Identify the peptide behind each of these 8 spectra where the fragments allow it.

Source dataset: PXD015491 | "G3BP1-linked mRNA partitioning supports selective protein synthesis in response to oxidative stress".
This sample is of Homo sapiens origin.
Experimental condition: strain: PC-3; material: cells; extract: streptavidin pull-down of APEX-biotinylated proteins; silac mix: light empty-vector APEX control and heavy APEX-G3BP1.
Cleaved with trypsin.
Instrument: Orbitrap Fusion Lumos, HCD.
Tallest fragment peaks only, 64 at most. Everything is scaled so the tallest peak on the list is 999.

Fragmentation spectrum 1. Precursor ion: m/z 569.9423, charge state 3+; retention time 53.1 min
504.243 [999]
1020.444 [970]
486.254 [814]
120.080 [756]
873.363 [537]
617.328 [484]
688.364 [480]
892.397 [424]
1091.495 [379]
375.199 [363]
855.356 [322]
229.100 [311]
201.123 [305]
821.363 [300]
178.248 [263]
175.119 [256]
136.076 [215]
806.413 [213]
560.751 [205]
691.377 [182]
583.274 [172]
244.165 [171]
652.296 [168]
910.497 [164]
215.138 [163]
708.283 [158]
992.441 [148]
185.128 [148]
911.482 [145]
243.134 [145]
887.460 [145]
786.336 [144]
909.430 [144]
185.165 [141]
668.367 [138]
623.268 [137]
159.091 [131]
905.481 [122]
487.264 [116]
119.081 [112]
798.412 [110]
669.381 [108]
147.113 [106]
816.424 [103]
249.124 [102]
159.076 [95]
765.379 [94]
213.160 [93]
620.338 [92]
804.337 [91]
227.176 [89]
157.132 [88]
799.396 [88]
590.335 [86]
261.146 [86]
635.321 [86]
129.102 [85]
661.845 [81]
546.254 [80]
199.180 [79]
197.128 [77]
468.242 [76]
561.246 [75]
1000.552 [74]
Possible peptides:
1. C[Pyro-carbamidomethyl]LENAHLAQALEAER (likely, 70%)
What each peak is:
mz,ion
157.132,internal LA-CO
175.119,y1+
185.128,internal LA
215.138,internal LE-CO
229.100,a2+
243.134,internal LE
375.199,y3+
504.243,y4+
546.254,b10++
617.328,y5+
661.845,y12++
688.364,y6+
708.283,b6+
798.412,y7-H2O+
799.396,y7-NH3+
804.337,b7-NH3+
816.424,y7+
821.363,b7+
887.460,y8+
892.397,b8+
1000.552,y9+
1091.495,b10+

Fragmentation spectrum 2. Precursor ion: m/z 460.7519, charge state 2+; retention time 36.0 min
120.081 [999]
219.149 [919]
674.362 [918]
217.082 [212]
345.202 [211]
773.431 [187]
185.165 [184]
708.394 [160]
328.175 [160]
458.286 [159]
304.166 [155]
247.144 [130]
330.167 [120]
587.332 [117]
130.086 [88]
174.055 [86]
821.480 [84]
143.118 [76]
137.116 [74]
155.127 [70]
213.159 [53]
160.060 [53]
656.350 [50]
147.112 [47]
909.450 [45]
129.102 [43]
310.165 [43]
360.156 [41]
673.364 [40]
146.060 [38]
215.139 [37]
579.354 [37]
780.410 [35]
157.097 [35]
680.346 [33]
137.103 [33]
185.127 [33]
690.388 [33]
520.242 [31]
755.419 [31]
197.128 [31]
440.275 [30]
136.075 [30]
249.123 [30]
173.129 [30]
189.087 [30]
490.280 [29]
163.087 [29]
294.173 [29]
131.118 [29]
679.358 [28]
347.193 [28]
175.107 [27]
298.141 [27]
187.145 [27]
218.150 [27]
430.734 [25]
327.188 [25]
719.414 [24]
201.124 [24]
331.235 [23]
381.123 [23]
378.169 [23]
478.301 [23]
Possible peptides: none found

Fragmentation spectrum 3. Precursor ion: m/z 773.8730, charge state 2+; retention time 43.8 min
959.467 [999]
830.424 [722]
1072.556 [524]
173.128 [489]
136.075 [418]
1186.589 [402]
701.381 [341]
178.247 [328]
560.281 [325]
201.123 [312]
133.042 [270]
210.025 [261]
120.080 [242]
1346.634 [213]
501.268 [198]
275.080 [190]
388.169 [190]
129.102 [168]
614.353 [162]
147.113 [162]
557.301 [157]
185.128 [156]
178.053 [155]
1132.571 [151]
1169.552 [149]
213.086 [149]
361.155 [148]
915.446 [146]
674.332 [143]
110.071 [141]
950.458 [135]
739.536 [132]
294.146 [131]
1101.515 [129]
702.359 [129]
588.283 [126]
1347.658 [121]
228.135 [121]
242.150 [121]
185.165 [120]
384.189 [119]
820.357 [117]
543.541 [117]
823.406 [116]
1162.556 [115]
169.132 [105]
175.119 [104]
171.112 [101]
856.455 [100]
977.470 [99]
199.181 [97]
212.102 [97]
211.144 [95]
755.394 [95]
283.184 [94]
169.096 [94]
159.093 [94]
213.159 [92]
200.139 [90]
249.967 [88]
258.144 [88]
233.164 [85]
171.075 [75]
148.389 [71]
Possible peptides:
1. SLC[Carbamidomethyl]NLEESITSAGR[Label:13C(6)15N(4)] (near certain, 99%)
What each peak is:
mz,ion
133.042,Imm-C(cam)
173.128,a2+
185.128,y1+
200.139,internal NL-CO
201.123,b2+
228.135,internal NL
242.150,y2+
275.080,internal C[Carbamidomethyl]N
361.155,b3+
388.169,internal LC[Carbamidomethyl]N
501.268,y5+
588.283,b5+
614.353,y6+
701.381,y7+
830.424,y8+
959.467,y9+
1072.556,y10+
1169.552,y11-NH3+
1186.589,y11+
1346.634,y12+

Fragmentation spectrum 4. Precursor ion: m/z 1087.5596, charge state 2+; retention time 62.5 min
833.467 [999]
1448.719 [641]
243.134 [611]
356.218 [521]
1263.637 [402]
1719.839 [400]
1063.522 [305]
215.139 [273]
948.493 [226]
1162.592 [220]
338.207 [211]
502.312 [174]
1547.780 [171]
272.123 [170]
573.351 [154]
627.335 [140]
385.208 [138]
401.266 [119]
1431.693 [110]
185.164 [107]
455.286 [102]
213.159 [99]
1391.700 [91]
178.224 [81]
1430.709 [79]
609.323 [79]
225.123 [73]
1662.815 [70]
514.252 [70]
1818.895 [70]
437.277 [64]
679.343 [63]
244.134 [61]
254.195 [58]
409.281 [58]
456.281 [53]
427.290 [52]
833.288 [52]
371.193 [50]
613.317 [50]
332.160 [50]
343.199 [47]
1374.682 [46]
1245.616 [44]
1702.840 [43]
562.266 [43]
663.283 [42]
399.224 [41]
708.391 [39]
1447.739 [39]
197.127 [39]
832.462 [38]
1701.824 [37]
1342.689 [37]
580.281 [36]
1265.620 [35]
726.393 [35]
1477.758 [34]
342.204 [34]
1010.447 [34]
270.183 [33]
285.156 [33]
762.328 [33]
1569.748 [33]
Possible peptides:
1. EILVGDVGQTVDDPYATFVK[Label:13C(6)15N(2)] (near certain, 99%)
What each peak is:
mz,ion
185.164,internal LV-CO
213.159,internal LV
215.139,a2+
225.123,b2-H2O+
243.134,b2+
244.134,b2+ 13C
254.195,y2+
270.183,internal LVG
272.123,internal VGD
285.156,internal VGQ
332.160,internal PYA
338.207,b3-H2O+
356.218,b3+
371.193,internal VGDV
385.208,internal LVGD
401.266,y3+
427.290,a4+
437.277,b4-H2O+
455.286,b4+
502.312,y4+
573.351,y5+
580.281,internal PYATF
609.323,b6-H2O+
627.335,b6+
679.343,internal PYATFV
708.391,b7-H2O+
726.393,b7+
833.467,y7+
948.493,y8+
1063.522,y9+
1162.592,y10+
1245.616,y11-H2O+
1263.637,y11+
1374.682,y12-NH3+
1391.700,y12+
1430.709,y13-H2O+
1431.693,y13-NH3+
1448.719,y13+
1547.780,y14+
1662.815,y15+
1701.824,y16-H2O+
1702.840,y16-H2O+ 13C
1719.839,y16+
1818.895,y17+

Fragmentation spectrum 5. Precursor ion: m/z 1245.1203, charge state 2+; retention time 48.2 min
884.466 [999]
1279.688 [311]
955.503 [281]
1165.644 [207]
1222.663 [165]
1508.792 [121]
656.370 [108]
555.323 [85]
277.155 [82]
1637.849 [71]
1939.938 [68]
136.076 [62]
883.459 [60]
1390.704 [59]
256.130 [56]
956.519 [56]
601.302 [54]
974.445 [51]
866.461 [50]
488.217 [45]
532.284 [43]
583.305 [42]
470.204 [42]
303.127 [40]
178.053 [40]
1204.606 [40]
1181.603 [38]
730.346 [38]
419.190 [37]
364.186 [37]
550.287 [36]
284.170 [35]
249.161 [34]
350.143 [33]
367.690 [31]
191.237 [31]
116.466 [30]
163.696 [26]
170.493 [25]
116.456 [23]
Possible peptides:
1. YLSSVSSQETQGGPLAPMTGTIEK[Label:13C(6)15N(2)] (near certain, 99%)
What each peak is:
mz,ion
136.076,Imm-Y
249.161,a2+
277.155,b2+
284.170,y2+
364.186,b3+
488.217,internal PMTGT
532.284,b5-H2O+
550.287,b5+
555.323,y5+
601.302,internal PMTGTI
656.370,y6+
866.461,y8-H2O+
883.459,y17++
884.466,y8+
955.503,y9+
1165.644,y11+
1222.663,y12+
1279.688,y13+
1390.704,y14-NH3+
1508.792,y15+
1637.849,y16+
1939.938,y19+

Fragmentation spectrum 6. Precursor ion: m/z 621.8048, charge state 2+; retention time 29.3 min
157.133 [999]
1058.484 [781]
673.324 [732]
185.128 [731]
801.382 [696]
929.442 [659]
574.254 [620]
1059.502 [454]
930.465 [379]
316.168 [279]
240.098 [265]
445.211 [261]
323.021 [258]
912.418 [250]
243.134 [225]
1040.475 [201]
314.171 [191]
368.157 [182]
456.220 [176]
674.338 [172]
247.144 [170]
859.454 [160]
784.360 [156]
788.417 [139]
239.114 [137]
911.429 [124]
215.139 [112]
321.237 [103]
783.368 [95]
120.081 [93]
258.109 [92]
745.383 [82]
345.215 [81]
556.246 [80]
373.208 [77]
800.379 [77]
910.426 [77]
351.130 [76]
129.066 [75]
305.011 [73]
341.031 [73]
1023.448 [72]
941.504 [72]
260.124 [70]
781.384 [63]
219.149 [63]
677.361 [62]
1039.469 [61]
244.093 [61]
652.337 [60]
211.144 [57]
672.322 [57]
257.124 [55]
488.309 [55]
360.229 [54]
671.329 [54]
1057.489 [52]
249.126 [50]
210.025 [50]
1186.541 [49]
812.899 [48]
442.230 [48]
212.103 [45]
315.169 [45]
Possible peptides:
1. ALEQQVEEMR[Label:13C(6)15N(4)] (near certain, 99%)
What each peak is:
mz,ion
157.133,a2+
185.128,b2+
215.139,internal LE-CO
240.098,internal EQ-H2O
243.134,internal LE
257.124,internal QQ
258.109,internal EQ
314.171,b3+
316.168,y2+
442.230,b4+
445.211,y3+
456.220,y7-H2O++
556.246,y4-H2O+
574.254,y4+
652.337,b6-NH3+
673.324,y5+
783.368,y6-H2O+
784.360,y6-NH3+
801.382,y6+
911.429,y7-H2O+
912.418,y7-NH3+
929.442,y7+
1040.475,b9-H2O+
1058.484,b9+

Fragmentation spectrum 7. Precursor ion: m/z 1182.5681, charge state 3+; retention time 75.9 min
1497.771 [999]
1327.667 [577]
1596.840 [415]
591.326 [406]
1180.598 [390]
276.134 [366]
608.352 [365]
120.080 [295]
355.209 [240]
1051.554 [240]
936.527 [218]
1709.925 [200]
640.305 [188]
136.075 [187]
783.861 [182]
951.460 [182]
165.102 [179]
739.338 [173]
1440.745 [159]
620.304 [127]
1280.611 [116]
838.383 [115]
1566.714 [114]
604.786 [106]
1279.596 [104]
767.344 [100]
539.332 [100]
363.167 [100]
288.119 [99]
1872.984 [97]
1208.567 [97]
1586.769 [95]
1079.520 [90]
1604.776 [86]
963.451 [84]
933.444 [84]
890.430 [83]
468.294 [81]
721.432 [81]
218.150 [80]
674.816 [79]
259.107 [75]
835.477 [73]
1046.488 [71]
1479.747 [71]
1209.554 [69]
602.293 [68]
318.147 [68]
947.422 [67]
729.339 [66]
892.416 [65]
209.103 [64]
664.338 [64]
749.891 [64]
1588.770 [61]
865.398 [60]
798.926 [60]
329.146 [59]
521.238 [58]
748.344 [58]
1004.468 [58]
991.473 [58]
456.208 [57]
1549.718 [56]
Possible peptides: unidentified

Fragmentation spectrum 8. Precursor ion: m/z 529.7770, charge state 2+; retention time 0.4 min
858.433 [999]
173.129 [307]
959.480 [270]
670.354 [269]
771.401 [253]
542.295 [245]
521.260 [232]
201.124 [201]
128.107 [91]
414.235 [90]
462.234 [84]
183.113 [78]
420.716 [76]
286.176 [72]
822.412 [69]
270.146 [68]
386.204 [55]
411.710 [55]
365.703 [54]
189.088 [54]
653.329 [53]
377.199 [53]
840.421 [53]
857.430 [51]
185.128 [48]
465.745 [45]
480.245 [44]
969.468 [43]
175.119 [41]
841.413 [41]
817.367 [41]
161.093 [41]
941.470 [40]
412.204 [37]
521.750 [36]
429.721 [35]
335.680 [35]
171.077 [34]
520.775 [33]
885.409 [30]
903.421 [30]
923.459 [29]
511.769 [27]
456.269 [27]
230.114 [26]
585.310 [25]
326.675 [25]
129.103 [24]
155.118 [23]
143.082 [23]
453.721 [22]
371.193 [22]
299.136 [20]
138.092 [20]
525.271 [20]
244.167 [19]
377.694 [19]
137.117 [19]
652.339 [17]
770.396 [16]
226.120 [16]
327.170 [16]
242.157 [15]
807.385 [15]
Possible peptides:
1. VTSTQQQTR[Label:13C(6)15N(4)] (near certain, 99%)
What each peak is:
mz,ion
161.093,internal TS-CO
171.077,internal TS-H2O
173.129,a2+
183.113,b2-H2O+
185.128,y1+
189.088,internal TS
201.124,b2+
230.114,internal TQ
270.146,b3-H2O+
286.176,y2+
326.675,y5-H2O++
327.170,y5-NH3++
335.680,y5++
371.193,b4-H2O+
377.199,y6-H2O++
377.694,y6-NH3++
386.204,y6++
414.235,y3+
420.716,y7-H2O++
429.721,y7++
480.245,y8++
520.775,parent-H2O++
525.271,y4-NH3+
542.295,y4+
652.339,y5-H2O+
653.329,y5-NH3+
670.354,y5+
771.401,y6+
840.421,y7-H2O+
841.413,y7-NH3+
858.433,y7+
941.470,y8-H2O+
959.480,y8+